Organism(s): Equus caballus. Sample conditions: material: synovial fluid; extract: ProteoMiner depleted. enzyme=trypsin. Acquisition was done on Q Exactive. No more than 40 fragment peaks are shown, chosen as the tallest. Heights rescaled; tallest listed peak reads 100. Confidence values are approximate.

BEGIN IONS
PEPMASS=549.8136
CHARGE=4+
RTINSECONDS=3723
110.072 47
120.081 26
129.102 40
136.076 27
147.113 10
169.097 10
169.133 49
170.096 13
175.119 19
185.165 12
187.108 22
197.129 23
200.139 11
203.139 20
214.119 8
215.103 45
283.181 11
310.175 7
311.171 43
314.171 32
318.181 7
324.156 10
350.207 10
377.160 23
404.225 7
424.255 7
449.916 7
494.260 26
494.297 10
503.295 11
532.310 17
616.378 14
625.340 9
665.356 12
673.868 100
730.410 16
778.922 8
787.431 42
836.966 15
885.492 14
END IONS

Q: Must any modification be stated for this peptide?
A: Modifications to report: none.

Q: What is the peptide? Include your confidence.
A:
  VDVLPVNLPGEHGQRLPISR, 0.99

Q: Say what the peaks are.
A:
y1	175.119
y9++	532.310
y11++	625.340
y12++	673.868
y13++	730.410
y14++	787.431
y15++	836.966
y16++	885.492
b2	215.103
b3	314.171
y12-NH3++	665.356
y14-NH3++	778.922
a2	187.108
int(PV-CO)	169.133
int(PV)	197.129
int(VN)	214.119
int(PVN)	311.171
int(LPVN)	424.255
imm H	110.072

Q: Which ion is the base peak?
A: Identity of m/z 673.868: y12++ - the last 12 residues (PGEHGQRLPISR), charge 2+.

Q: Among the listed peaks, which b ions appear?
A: b2 and b3.

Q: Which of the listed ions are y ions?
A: y1, y9, y11, y12, y13, y14, y15 and y16.

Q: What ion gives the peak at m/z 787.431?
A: The signal at m/z 787.431 corresponds to y14++, namely the last 14 residues (NLPGEHGQRLPISR), charge 2+.